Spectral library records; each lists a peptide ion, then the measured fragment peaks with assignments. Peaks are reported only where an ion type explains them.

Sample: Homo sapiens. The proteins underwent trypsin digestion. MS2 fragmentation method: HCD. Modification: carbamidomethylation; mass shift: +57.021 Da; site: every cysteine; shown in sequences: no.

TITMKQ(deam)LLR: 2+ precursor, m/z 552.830
peak_mz 175.120 | rel_int 0.09 | assignment y1; peak_mz 187.145 | rel_int 1.00 | assignment a2; peak_mz 205.101 | rel_int 0.09 | assignment int TM-28; peak_mz 215.140 | rel_int 0.19 | assignment b2; peak_mz 233.097 | rel_int 0.06 | assignment int TM;
peak_mz 258.145 | rel_int 0.03 | assignment int KQ(deam); peak_mz 288.203 | rel_int 0.03 | assignment y2; peak_mz 298.178 | rel_int 0.05 | assignment b3-18; peak_mz 316.187 | rel_int 0.06 | assignment b3; peak_mz 401.288 | rel_int 0.04 | assignment y3;
peak_mz 490.237 | rel_int 0.03 | assignment int TMKQ(deam); peak_mz 543.823 | rel_int 0.01 | assignment precursor-18^2; peak_mz 658.428 | rel_int 0.26 | assignment y5; peak_mz 789.467 | rel_int 0.19 | assignment y6; peak_mz 872.499 | rel_int 0.01 | assignment y7-18;
peak_mz 873.494 | rel_int 0.03 | assignment y7-17; peak_mz 890.516 | rel_int 0.89 | assignment y7
Reliability: 99%

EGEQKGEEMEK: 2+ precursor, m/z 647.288
peak_mz 101.072 | rel_int 0.08 | assignment imm(Q); peak_mz 101.109 | rel_int 0.03 | assignment imm(K); peak_mz 102.056 | rel_int 0.29 | assignment a1; peak_mz 104.054 | rel_int 0.10 | assignment imm(M); peak_mz 129.103 | rel_int 1.00 | assignment y1-18;
peak_mz 130.087 | rel_int 0.40 | assignment y1-17; peak_mz 147.114 | rel_int 0.70 | assignment y1; peak_mz 159.076 | rel_int 0.04 | assignment a2; peak_mz 169.062 | rel_int 0.11 | assignment b2-18; peak_mz 187.073 | rel_int 0.20 | assignment b2;
peak_mz 240.100 | rel_int 0.08 | assignment int EQ-18; peak_mz 258.109 | rel_int 0.07 | assignment int EQ; peak_mz 258.147 | rel_int 0.30 | assignment y2-18; peak_mz 276.157 | rel_int 0.18 | assignment y2; peak_mz 297.122 | rel_int 0.03 | assignment int GEQ-18;
peak_mz 298.105 | rel_int 0.16 | assignment b3-18; peak_mz 315.133 | rel_int 0.11 | assignment int GEQ; peak_mz 316.115 | rel_int 0.13 | assignment b3; peak_mz 333.145 | rel_int 0.02 | assignment y5^2; peak_mz 407.198 | rel_int 0.16 | assignment y3;
peak_mz 426.159 | rel_int 0.05 | assignment b4-18; peak_mz 480.729 | rel_int 0.08 | assignment y8-18^2; peak_mz 481.225 | rel_int 0.15 | assignment y8-17^2; peak_mz 536.242 | rel_int 0.11 | assignment y4; peak_mz 545.252 | rel_int 0.06 | assignment y9-18^2;
peak_mz 554.255 | rel_int 0.07 | assignment y9^2; peak_mz 582.767 | rel_int 0.20 | assignment y10^2; peak_mz 638.284 | rel_int 0.64 | assignment precursor-18^2; peak_mz 665.287 | rel_int 0.03 | assignment y5; peak_mz 704.297 | rel_int 0.06 | assignment y6-18;
peak_mz 722.306 | rel_int 0.51 | assignment y6; peak_mz 758.333 | rel_int 0.03 | assignment b7; peak_mz 850.404 | rel_int 0.25 | assignment y7; peak_mz 869.367 | rel_int 0.09 | assignment b8-18; peak_mz 887.376 | rel_int 0.09 | assignment b8;
peak_mz 961.428 | rel_int 0.07 | assignment y8-17; peak_mz 978.459 | rel_int 0.08 | assignment y8; peak_mz 1018.431 | rel_int 0.05 | assignment b9; peak_mz 1147.470 | rel_int 0.06 | assignment b10
Reliability: 99%

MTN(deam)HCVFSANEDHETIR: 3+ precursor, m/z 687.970
peak_mz 110.072 | rel_int 0.50 | assignment imm(H); peak_mz 120.081 | rel_int 0.45 | assignment imm(F); peak_mz 158.092 | rel_int 0.06 | assignment y1-17; peak_mz 159.076 | rel_int 0.05 | assignment int SA; peak_mz 175.119 | rel_int 0.51 | assignment y1;
peak_mz 244.093 | rel_int 0.15 | assignment int NE; peak_mz 253.093 | rel_int 0.05 | assignment int N(deam)H; peak_mz 288.203 | rel_int 0.12 | assignment y2; peak_mz 328.180 | rel_int 0.70 | assignment y5^2; peak_mz 372.646 | rel_int 0.10 | assignment b6^2;
peak_mz 376.687 | rel_int 0.09 | assignment y6-18^2; peak_mz 385.695 | rel_int 0.33 | assignment y6^2; peak_mz 389.251 | rel_int 0.45 | assignment y3; peak_mz 441.210 | rel_int 0.39 | assignment y7-18^2; peak_mz 450.215 | rel_int 0.06 | assignment y7^2;
peak_mz 480.688 | rel_int 0.09 | assignment b8-18^2; peak_mz 498.723 | rel_int 0.09 | assignment y8-17^2; peak_mz 500.276 | rel_int 0.08 | assignment y4-18; peak_mz 507.236 | rel_int 0.28 | assignment y8^2; peak_mz 518.295 | rel_int 0.85 | assignment y4;
peak_mz 542.757 | rel_int 0.25 | assignment y9^2; peak_mz 577.759 | rel_int 0.14 | assignment y10-17^2; peak_mz 586.271 | rel_int 0.35 | assignment y10^2; peak_mz 645.215 | rel_int 0.20 | assignment b5; peak_mz 650.796 | rel_int 0.05 | assignment y11-18^2;
peak_mz 651.300 | rel_int 0.11 | assignment y11-17^2; peak_mz 655.357 | rel_int 1.00 | assignment y5; peak_mz 659.808 | rel_int 0.36 | assignment y11^2; peak_mz 681.965 | rel_int 0.31 | assignment precursor-18^3; peak_mz 682.291 | rel_int 0.61 | assignment precursor-17^3;
peak_mz 709.345 | rel_int 0.21 | assignment y12^2; peak_mz 716.283 | rel_int 0.05 | assignment a6; peak_mz 744.280 | rel_int 0.46 | assignment b6; peak_mz 770.379 | rel_int 0.75 | assignment y6; peak_mz 863.357 | rel_int 0.05 | assignment a7;
peak_mz 881.412 | rel_int 0.19 | assignment y7-18; peak_mz 891.348 | rel_int 0.27 | assignment b7; peak_mz 899.422 | rel_int 0.42 | assignment y7; peak_mz 960.368 | rel_int 0.21 | assignment b8-18; peak_mz 978.384 | rel_int 0.15 | assignment b8;
peak_mz 996.440 | rel_int 0.11 | assignment y8-17; peak_mz 1013.463 | rel_int 0.61 | assignment y8; peak_mz 1049.425 | rel_int 0.12 | assignment b9; peak_mz 1067.471 | rel_int 0.06 | assignment y9-17; peak_mz 1084.495 | rel_int 0.24 | assignment y9;
peak_mz 1154.498 | rel_int 0.07 | assignment y10-17; peak_mz 1171.539 | rel_int 0.33 | assignment y10; peak_mz 1318.609 | rel_int 0.21 | assignment y11; peak_mz 1417.656 | rel_int 0.05 | assignment y12; peak_mz 1418.670 | rel_int 0.05 | assignment y12 13C
Reliability: 90%

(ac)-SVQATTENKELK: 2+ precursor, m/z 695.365
peak_mz 101.071 | rel_int 0.38 | assignment imm(Q); peak_mz 102.055 | rel_int 0.20 | assignment a1; peak_mz 129.102 | rel_int 0.08 | assignment y1-18; peak_mz 130.086 | rel_int 0.05 | assignment y1-17; peak_mz 147.113 | rel_int 0.20 | assignment y1;
peak_mz 172.108 | rel_int 0.05 | assignment int QA-28; peak_mz 200.102 | rel_int 0.10 | assignment int QA; peak_mz 201.123 | rel_int 1.00 | assignment a2; peak_mz 211.108 | rel_int 0.62 | assignment b2-18; peak_mz 228.133 | rel_int 0.09 | assignment int VQ;
peak_mz 229.118 | rel_int 0.31 | assignment b2; peak_mz 260.197 | rel_int 0.16 | assignment y2; peak_mz 301.153 | rel_int 0.05 | assignment int QAT; peak_mz 329.186 | rel_int 0.03 | assignment a3; peak_mz 339.166 | rel_int 0.24 | assignment b3-18;
peak_mz 357.177 | rel_int 0.30 | assignment b3; peak_mz 389.244 | rel_int 0.06 | assignment y3; peak_mz 410.208 | rel_int 0.07 | assignment b4-18; peak_mz 428.214 | rel_int 0.11 | assignment b4; peak_mz 481.766 | rel_int 0.03 | assignment y8^2;
peak_mz 511.253 | rel_int 0.03 | assignment b5-18; peak_mz 517.284 | rel_int 0.05 | assignment y9^2; peak_mz 517.342 | rel_int 0.05 | assignment y4; peak_mz 529.268 | rel_int 0.02 | assignment b5; peak_mz 572.303 | rel_int 0.26 | assignment y10-18^2;
peak_mz 572.797 | rel_int 0.33 | assignment y10-17^2; peak_mz 581.309 | rel_int 0.26 | assignment y10^2; peak_mz 630.847 | rel_int 0.10 | assignment y11^2; peak_mz 631.377 | rel_int 0.10 | assignment y5; peak_mz 686.360 | rel_int 0.54 | assignment precursor-18^2;
peak_mz 760.426 | rel_int 0.11 | assignment y6; peak_mz 861.468 | rel_int 0.30 | assignment y7; peak_mz 962.513 | rel_int 0.51 | assignment y8; peak_mz 1033.551 | rel_int 0.86 | assignment y9; peak_mz 1144.586 | rel_int 0.29 | assignment y10-17;
peak_mz 1161.611 | rel_int 0.76 | assignment y10
Reliability: 99%

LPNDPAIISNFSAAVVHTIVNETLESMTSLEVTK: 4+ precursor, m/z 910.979
peak_mz 102.056 | rel_int 0.22 | assignment imm(E); peak_mz 104.054 | rel_int 0.15 | assignment imm(M); peak_mz 110.073 | rel_int 0.15 | assignment imm(H); peak_mz 120.082 | rel_int 0.65 | assignment imm(F); peak_mz 129.103 | rel_int 0.25 | assignment y1-18;
peak_mz 130.087 | rel_int 0.15 | assignment y1-17; peak_mz 147.114 | rel_int 0.37 | assignment y1; peak_mz 173.131 | rel_int 0.12 | assignment int IS-28; peak_mz 187.145 | rel_int 0.22 | assignment int TI-28; peak_mz 201.125 | rel_int 0.17 | assignment int IS;
peak_mz 211.146 | rel_int 0.13 | assignment b2; peak_mz 215.141 | rel_int 0.27 | assignment int TI; peak_mz 225.124 | rel_int 0.15 | assignment int LE-18; peak_mz 226.084 | rel_int 0.07 | assignment int NE-18; peak_mz 231.099 | rel_int 0.07 | assignment int ET;
peak_mz 242.152 | rel_int 0.71 | assignment int AAV; peak_mz 243.136 | rel_int 0.26 | assignment int LE; peak_mz 244.093 | rel_int 0.23 | assignment int NE; peak_mz 248.163 | rel_int 0.28 | assignment y2; peak_mz 327.133 | rel_int 0.36 | assignment int PND;
peak_mz 347.233 | rel_int 0.28 | assignment y3; peak_mz 423.192 | rel_int 0.07 | assignment b4-17; peak_mz 440.216 | rel_int 0.42 | assignment b4; peak_mz 476.279 | rel_int 0.29 | assignment y4; peak_mz 589.359 | rel_int 0.14 | assignment y5;
peak_mz 608.311 | rel_int 0.20 | assignment b6; peak_mz 676.392 | rel_int 0.43 | assignment y6; peak_mz 721.393 | rel_int 0.41 | assignment b7; peak_mz 777.443 | rel_int 0.88 | assignment y7; peak_mz 834.470 | rel_int 0.39 | assignment b8;
peak_mz 904.479 | rel_int 0.07 | assignment b9-17; peak_mz 908.486 | rel_int 0.41 | assignment y8; peak_mz 924.492 | rel_int 0.07 | assignment b18^2; peak_mz 972.024 | rel_int 0.17 | assignment b19-18^2; peak_mz 972.518 | rel_int 0.26 | assignment b19-17^2;
peak_mz 981.023 | rel_int 0.14 | assignment b19^2; peak_mz 995.509 | rel_int 1.00 | assignment y9; peak_mz 1017.552 | rel_int 0.07 | assignment b10-18; peak_mz 1030.570 | rel_int 0.62 | assignment b20^2; peak_mz 1035.541 | rel_int 0.16 | assignment b10;
peak_mz 1087.593 | rel_int 0.26 | assignment b21^2; peak_mz 1106.544 | rel_int 0.14 | assignment y10-18; peak_mz 1107.550 | rel_int 0.22 | assignment y10-17; peak_mz 1124.554 | rel_int 0.74 | assignment y10; peak_mz 1152.103 | rel_int 0.18 | assignment b22^2;
peak_mz 1182.612 | rel_int 0.06 | assignment b11; peak_mz 1193.636 | rel_int 0.38 | assignment b23-18^2; peak_mz 1202.627 | rel_int 0.25 | assignment b23^2; peak_mz 1237.639 | rel_int 0.20 | assignment y11; peak_mz 1358.200 | rel_int 0.07 | assignment b26-18^2
Reliability: 99%

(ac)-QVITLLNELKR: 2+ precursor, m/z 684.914
peak_mz 143.081 | rel_int 0.14 | assignment a1; peak_mz 158.092 | rel_int 0.02 | assignment y1-17; peak_mz 171.076 | rel_int 1.00 | assignment b1; peak_mz 172.082 | rel_int 0.06 | assignment b1 13C; peak_mz 175.119 | rel_int 0.20 | assignment y1;
peak_mz 185.165 | rel_int 0.11 | assignment int VI-28; peak_mz 187.144 | rel_int 0.09 | assignment int IT-28; peak_mz 197.128 | rel_int 0.04 | assignment int IT-18; peak_mz 213.160 | rel_int 0.04 | assignment int VI; peak_mz 215.139 | rel_int 0.11 | assignment int IT;
peak_mz 228.134 | rel_int 0.01 | assignment int LN; peak_mz 242.149 | rel_int 0.04 | assignment a2; peak_mz 270.144 | rel_int 0.71 | assignment b2; peak_mz 286.187 | rel_int 0.01 | assignment y2-17; peak_mz 296.196 | rel_int 0.16 | assignment int VIT-18;
peak_mz 303.213 | rel_int 0.05 | assignment y2; peak_mz 310.212 | rel_int 0.04 | assignment int ITL-18; peak_mz 314.207 | rel_int 0.09 | assignment int VIT; peak_mz 328.223 | rel_int 0.01 | assignment int ITL; peak_mz 355.234 | rel_int 0.02 | assignment a3;
peak_mz 357.177 | rel_int 0.03 | assignment int LNE; peak_mz 383.228 | rel_int 0.09 | assignment b3; peak_mz 386.737 | rel_int 0.02 | assignment y6^2; peak_mz 399.271 | rel_int 0.01 | assignment y3-17; peak_mz 416.297 | rel_int 0.09 | assignment y3;
peak_mz 427.292 | rel_int 0.01 | assignment int VITL; peak_mz 442.268 | rel_int 0.01 | assignment int TLLN; peak_mz 443.279 | rel_int 0.04 | assignment y7^2; peak_mz 466.265 | rel_int 0.21 | assignment b4-18; peak_mz 470.260 | rel_int 0.02 | assignment int LLNE;
peak_mz 484.276 | rel_int 0.07 | assignment b4; peak_mz 493.803 | rel_int 0.07 | assignment y8^2; peak_mz 527.330 | rel_int 0.01 | assignment y4-18; peak_mz 541.340 | rel_int 0.01 | assignment y9-18^2; peak_mz 545.339 | rel_int 0.06 | assignment y4;
peak_mz 550.345 | rel_int 0.06 | assignment y9^2; peak_mz 579.349 | rel_int 0.10 | assignment b5-18; peak_mz 590.875 | rel_int 0.01 | assignment y10-18^2; peak_mz 597.362 | rel_int 0.01 | assignment b5; peak_mz 599.878 | rel_int 0.05 | assignment y10^2;
peak_mz 642.357 | rel_int 0.04 | assignment y5-17; peak_mz 659.382 | rel_int 0.33 | assignment y5; peak_mz 755.440 | rel_int 0.04 | assignment y6-17; peak_mz 772.466 | rel_int 0.45 | assignment y6; peak_mz 868.524 | rel_int 0.03 | assignment y7-17;
peak_mz 885.550 | rel_int 0.35 | assignment y7; peak_mz 968.594 | rel_int 0.02 | assignment y8-18; peak_mz 969.574 | rel_int 0.07 | assignment y8-17; peak_mz 986.598 | rel_int 0.86 | assignment y8; peak_mz 1081.674 | rel_int 0.02 | assignment y9-18;
peak_mz 1082.656 | rel_int 0.03 | assignment y9-17; peak_mz 1099.681 | rel_int 0.34 | assignment y9; peak_mz 1181.727 | rel_int 0.01 | assignment y10-17; peak_mz 1198.750 | rel_int 0.15 | assignment y10
Reliability: 99%